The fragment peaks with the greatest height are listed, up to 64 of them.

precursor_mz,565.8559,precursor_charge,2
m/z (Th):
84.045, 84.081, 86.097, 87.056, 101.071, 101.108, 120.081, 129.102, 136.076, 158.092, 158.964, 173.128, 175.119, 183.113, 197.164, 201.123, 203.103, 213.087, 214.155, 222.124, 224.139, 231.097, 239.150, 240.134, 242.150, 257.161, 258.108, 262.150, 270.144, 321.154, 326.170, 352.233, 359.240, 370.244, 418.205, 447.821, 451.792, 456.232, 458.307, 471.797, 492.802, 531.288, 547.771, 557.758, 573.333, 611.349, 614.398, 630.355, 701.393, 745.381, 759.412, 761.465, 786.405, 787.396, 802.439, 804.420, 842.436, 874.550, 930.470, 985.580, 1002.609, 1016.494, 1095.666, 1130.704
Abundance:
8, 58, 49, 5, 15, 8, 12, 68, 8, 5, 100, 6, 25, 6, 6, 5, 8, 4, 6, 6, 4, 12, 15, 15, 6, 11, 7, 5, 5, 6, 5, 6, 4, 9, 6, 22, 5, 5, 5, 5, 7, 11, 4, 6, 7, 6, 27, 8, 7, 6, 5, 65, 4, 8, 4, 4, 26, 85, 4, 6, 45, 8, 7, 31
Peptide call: KQIFGAVIVR
Confidence: 99%
Not ruled out: none found
Calculated mass: 1129.6972 Da
Share of listed intensity explained: 52%
Backbone bonds with an ion: 5 of 9
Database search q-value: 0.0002
Organism: Nitrososphaera viennensis
Precursor neutral mass: 1129.697 Da
Order taken from the database: G5-V9
Peaks accounted for: y1 (175.119), y6 (614.398), y7 (761.465), y8 (874.550), y9 (1002.609), b2 (257.161), b3 (370.244), y1-NH3 (158.092), y9-NH3 (985.580), b2-H2O (239.150), b2-NH3 (240.134), b3-H2O (352.233), a1 (101.108), parent (1130.704), immonium Q-NH3 (84.045), immonium K-NH3 (84.081), immonium L/I (86.097), immonium Q (101.071), immonium F (120.081)

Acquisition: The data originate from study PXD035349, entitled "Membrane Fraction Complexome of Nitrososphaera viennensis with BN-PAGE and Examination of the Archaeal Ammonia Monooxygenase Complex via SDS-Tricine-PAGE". The analysed material came from Nitrososphaera viennensis EN76. The protein sample was treated with trypsin for digestion. Tandem mass spectra were obtained on Q Exactive HF. The peak lists were processed by MaxQuant, which moves fragments of known charge to their 1+ m/z.